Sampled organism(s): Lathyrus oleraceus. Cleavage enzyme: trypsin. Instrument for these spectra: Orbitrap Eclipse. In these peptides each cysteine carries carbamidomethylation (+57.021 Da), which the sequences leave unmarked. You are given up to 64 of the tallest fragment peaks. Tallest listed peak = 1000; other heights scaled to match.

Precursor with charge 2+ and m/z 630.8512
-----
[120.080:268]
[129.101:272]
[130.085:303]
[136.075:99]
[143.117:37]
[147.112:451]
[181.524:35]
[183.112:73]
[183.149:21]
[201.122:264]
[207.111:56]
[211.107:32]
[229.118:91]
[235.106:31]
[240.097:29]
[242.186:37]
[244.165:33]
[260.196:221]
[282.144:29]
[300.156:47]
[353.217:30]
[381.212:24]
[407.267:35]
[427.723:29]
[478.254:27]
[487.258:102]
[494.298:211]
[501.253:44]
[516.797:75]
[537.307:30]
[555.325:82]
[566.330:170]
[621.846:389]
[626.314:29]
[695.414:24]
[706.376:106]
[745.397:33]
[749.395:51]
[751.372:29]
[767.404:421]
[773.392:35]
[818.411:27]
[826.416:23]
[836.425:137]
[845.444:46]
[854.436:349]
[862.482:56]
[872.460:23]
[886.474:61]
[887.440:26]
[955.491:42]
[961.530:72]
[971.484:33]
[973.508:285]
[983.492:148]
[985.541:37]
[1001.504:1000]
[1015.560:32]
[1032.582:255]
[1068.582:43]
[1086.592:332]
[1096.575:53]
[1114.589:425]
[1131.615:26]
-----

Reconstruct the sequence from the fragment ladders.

The neutral mass calculated from the precursor m/z 630.8512 and charge 2+ is 1259.688 Da.

In the y series, reading runs from the C-terminus and begins at water plus a proton (19.018):
y1 147.112: +128.094 = K
y2 260.196: +113.084 = L/I
y3 407.267: +147.071 = F
y4 494.298: +87.031 = S
y6 706.376: +212.078 = a mass that would fit D + P
y7 862.482: +156.106 = R
y9 1032.582: +170.100 = a mass that would fit A + V, or G + L/I
From the final y ion to the full peptide (MH+): 228.11 = a mass that would fit D + L/I, or E + V, or M + P

b ions: N-terminus first, starting mass one proton (1.007):
b2 229.118: +228.111 = a mass that would fit D + L/I, or E + V, or M + P
b3 300.156: +71.038 = A
b5 555.325: +255.169 = a mass that would fit R + V
b7 767.404: +212.079 = a mass that would fit D + P
b8 854.436: +87.032 = S
b9 1001.504: +147.068 = F
b10 1114.589: +113.085 = L/I
MH+ less water exceeds the last b ion by 128.10, corresponding to K

b 300.156 plus y 862.482 differs from the neutral mass plus two protons by 99.06 = V

Sequence with mass gaps: [228.111]AVR[212.079]SFLK. Any L could be I.

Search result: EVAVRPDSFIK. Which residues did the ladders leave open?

The gap of 228.111 is EV, calculated 228.111.
The gap of 212.079 is PD, calculated 212.080.
Calculated mass 1259.687 Da; observed 1259.688 Da.

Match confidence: very strong, 99%
Marked peaks: 1001.50 [b9], 147.11 [y1], 1114.59 [b10], 767.40 [b7], 621.85 [parent-H2O 2+], 854.44 [b8], 1086.59 [a10], 130.09 [y1-NH3], 973.51 [a9], 129.10 [y1-H2O], 120.08 [F immonium], 201.12 [a2], 1032.58 [y9], 260.20 [y2], 494.30 [y4], 566.33 [y10 2+], 983.49 [b9-H2O], 836.43 [b8-H2O], 706.38 [y6], 229.12 [b2], 555.33 [b5], 516.80 [y9 2+], 207.11 [int(SF-CO)], 862.48 [y7], 1096.58 [b10-H2O], 749.40 [b7-H2O], 300.16 [b3], 845.44 [y7-NH3], 501.25 [b9 2+], 242.19 [y2-H2O], 407.27 [y3], 211.11 [b2-H2O], 1015.56 [y9-NH3], 235.11 [int(SF)], 282.14 [b3-H2O], 427.72 [b8 2+], 381.21 [b4-H2O]